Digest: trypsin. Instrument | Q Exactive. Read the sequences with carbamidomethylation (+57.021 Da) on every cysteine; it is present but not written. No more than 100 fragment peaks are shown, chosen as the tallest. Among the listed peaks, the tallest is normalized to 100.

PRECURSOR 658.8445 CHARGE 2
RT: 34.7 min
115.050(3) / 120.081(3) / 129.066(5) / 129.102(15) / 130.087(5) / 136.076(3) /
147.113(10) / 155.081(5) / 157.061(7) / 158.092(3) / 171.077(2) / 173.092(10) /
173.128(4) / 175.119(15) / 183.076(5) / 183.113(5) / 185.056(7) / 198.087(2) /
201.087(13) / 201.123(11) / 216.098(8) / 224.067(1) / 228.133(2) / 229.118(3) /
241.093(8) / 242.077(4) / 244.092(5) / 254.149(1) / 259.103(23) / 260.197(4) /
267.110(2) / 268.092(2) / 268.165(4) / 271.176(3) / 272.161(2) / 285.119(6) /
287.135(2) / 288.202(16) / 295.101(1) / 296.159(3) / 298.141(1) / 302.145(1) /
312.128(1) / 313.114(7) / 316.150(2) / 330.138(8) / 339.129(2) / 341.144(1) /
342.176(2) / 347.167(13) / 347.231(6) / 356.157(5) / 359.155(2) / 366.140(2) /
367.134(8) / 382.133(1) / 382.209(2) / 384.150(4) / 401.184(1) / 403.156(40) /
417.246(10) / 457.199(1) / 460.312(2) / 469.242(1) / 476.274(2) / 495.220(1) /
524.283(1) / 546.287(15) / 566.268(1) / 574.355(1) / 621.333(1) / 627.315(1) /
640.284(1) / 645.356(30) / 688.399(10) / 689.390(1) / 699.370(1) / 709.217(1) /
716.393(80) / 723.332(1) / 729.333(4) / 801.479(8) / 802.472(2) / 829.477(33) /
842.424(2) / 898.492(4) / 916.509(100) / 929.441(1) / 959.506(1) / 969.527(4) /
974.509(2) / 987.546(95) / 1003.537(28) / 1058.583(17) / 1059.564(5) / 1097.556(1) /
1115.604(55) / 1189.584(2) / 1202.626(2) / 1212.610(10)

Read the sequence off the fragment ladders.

With a charge of 2+, the precursor at m/z 658.8445 amounts to 1315.674 Da as a neutral molecule.

y-ion ladder, read starting at the C-terminus, from H2O plus a proton (19.018):
y1 175.119: +156.101 = R
y2 288.202: +113.083 = L/I
y3 417.246: +129.044 = E
y4 546.287: +129.041 = E
y5 645.356: +99.069 = V
y6 716.393: +71.037 = A
y7 829.477: +113.084 = L/I
y8 916.509: +87.032 = S
y9 987.546: +71.037 = A
y10 1058.583: +71.037 = A
y11 1115.604: +57.021 = G
y12 1202.626: +87.022 = S
Step from the final y ion to the whole peptide (MH+): 114.06 = N

The b ions, taken from the N-terminus, build up from a proton (1.007):
b 259.103: +258.096 = a gap consistent with E + E
b 330.138: +71.035 = A

This spectrum was matched to NSGAASLAVEELR, which has a computed mass of 1315.673 Da. The mass differences alone cannot distinguish L from I.

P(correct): 0.99
Annotated peaks: 175.119 = y1, 288.202 = y2, 417.246 = y3, 546.287 = y4, 645.356 = y5, 716.393 = y6, 829.477 = y7, 916.509 = y8, 987.546 = y9, 1058.583 = y10, 1115.604 = y11, 1202.626 = y12, 259.103 = b3, 330.138 = b4, 158.092 = y1-NH3, 271.176 = y2-NH3, 699.370 = y6-NH3, 898.492 = y8-H2O, 969.527 = y9-H2O, 185.056 = b2-NH3, 241.093 = b3-H2O, 242.077 = b3-NH3, 312.128 = b4-H2O, 313.114 = b4-NH3, 384.150 = b5-NH3, 302.145 = a4, 129.066 = GA internal, 173.128 = SL-CO internal, 183.113 = SL-H2O internal, 198.087 = SGA-H2O internal, 201.123 = SL internal, 216.098 = SGA internal, 229.118 = VE internal, 254.149 = ASL-H2O internal, 272.161 = ASL internal, 287.135 = SGAA internal